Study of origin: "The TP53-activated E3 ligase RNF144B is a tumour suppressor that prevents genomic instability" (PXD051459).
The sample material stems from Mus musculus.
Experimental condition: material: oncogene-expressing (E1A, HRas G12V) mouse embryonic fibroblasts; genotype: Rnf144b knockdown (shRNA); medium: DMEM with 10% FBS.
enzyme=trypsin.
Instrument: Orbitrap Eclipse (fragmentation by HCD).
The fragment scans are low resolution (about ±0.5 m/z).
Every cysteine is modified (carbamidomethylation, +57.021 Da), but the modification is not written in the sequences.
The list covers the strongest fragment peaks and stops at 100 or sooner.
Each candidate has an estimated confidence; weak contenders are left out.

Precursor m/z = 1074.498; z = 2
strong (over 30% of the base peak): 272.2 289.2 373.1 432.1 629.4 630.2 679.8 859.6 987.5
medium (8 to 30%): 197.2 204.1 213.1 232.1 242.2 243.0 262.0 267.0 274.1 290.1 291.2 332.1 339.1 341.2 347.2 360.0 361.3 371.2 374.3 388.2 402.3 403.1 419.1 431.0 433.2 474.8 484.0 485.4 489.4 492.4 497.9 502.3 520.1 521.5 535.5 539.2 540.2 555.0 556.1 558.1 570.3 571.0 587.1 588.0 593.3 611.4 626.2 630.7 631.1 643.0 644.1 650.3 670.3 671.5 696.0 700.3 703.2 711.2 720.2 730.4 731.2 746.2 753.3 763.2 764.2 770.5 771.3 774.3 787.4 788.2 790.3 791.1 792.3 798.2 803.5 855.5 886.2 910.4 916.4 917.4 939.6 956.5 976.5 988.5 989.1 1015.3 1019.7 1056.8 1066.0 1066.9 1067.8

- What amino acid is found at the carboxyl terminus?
  K = lysine.

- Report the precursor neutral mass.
  Taking the proton mass 1.00728 off the m/z and then multiplying by 2 gives 2146.981 Da.

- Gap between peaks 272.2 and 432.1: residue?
  Peak-to-peak difference 159.9; matches cysteine (C) with carbamidomethylation, residue mass 160.0.

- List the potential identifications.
  AAECPDFPVSSAEGTPIQGSK
Assignment confidence: 99%
Runners-up: none found

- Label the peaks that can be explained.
  629.4 → y6
630.2 → y6 13C
272.2 → b3
679.8 → y14^2+
987.5 → y10
432.1 → b4
291.2 → y3
787.4 → y8
402.3 → y4-NH3
626.2 → b6-H2O
770.5 → y8-NH3
988.5 → y10 13C
730.4 → y7

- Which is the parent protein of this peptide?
  Isoform 3 of Dystonin (Dst, Q91ZU6-3), residues 7260 to 7280 (not unique: other genes encoding it, 2).

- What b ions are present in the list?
  b3 and b4.

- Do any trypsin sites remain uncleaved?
  Zero missed sites.